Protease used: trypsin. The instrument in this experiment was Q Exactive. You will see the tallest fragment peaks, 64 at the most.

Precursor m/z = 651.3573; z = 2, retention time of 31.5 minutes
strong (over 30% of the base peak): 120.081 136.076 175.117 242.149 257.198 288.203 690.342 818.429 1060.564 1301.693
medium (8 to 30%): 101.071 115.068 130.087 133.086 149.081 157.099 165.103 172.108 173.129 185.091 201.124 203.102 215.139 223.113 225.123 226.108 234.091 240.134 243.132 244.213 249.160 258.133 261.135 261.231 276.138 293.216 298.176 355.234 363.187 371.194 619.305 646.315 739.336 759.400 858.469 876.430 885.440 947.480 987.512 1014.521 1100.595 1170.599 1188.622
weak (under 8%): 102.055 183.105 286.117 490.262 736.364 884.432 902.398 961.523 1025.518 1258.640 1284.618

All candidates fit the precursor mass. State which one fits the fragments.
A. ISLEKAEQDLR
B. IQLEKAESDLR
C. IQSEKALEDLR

Chosen: B (IQLEKAESDLR).

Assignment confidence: confident
Peaks accounted for: 288.20 y_2, 1060.56 y_9, 242.15 b_2, 175.12 y_1, 690.34 y_6, 818.43 y_7, 947.48 y_8, 225.12 b_2-17, 619.31 y_5, 298.18 b_5-17^2, 101.07 immonium Q, 355.23 b_3, 371.19 int(QLE), 1188.62 y_10, 102.06 immonium E, 490.26 y_4